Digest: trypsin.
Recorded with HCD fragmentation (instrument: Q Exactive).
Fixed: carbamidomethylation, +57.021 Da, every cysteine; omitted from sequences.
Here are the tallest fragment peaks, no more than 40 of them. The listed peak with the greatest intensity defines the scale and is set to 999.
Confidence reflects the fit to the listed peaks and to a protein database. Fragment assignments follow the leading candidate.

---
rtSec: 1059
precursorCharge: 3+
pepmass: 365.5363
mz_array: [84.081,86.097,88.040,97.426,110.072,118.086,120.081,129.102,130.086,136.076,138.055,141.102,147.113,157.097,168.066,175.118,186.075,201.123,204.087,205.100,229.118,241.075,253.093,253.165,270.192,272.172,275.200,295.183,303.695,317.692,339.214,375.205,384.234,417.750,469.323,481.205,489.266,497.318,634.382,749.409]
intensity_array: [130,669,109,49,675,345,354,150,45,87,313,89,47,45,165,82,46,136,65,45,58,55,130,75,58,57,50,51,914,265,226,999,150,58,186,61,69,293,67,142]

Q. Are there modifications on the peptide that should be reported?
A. No modification to report.

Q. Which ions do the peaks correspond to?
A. y1 +V (118.086); b2 +LR (270.192); b3 +N (384.234); b4 +L (497.318); b5 +H (634.382); b5++ (317.692); b6 +D (749.409); b6++ (375.205); b8++ +LD (489.266); b2-NH3 (253.165); a4 (469.323); int DL-CO (201.123); int DL (229.118); int HD (253.093); int HDLD (481.205); immonium L/I (86.097); immonium D (88.040); immonium H (110.072)

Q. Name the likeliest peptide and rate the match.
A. LRNLHDLDV (99%)

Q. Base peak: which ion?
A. The signal at m/z 375.205 corresponds to b6++, namely the first 6 residues (LRNLHD), charge 2+.

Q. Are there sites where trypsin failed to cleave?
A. 1 missed: after R2.

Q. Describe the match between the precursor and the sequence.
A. -0.9 ppm, based on a calculated m/z of 365.5366.

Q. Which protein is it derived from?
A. Vasorin (VASN, Q6EMK4), residues 215 to 223.